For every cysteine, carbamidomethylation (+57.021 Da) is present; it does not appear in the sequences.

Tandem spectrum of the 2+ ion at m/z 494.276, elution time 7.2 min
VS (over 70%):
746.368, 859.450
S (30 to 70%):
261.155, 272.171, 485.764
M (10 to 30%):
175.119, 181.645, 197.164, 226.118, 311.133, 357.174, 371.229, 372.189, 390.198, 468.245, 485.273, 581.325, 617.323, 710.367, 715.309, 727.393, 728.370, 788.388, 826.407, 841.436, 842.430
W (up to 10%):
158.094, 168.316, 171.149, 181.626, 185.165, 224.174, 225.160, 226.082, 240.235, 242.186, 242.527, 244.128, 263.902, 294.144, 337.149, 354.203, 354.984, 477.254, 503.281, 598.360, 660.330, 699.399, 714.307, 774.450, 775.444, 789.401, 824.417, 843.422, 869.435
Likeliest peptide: KLENLENK
Match confidence: 0.99
Formula: C42H74N12O15
Theoretical neutral mass: 986.5397 Da
Intensity explained: 65%
Backbone bonds with an ion: 7 of 7
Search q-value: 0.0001
Organism: Saccharomyces cerevisiae
Order not shown by the fragments: none
Ions assigned:
y_7	859.450
y_6	746.368
precursor-NH3(2+)	485.764
y_2	261.155
b_4	485.273
b_6	727.393
y_5	617.323
b_6-NH3	710.367
y_7-NH3	842.430
b_7	841.436
internal LEN	357.174
b_4-NH3	468.245
b_3	371.229
b_5-NH3	581.325
y_3-H2O	372.189
y_3	390.198
y_2-NH3	244.128
b_3-NH3	354.203
b_5	598.360
b_2-H2O	224.174
y_4	503.281
b_7-NH3	824.417
b_2	242.186
a_6	699.399
b_2-NH3	225.160

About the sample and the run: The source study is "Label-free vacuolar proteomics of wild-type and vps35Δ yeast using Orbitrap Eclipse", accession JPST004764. The sample material stems from Saccharomyces cerevisiae. Cleaved with trypsin. Note that the data were acquired on Orbitrap Eclipse with HCD fragmentation.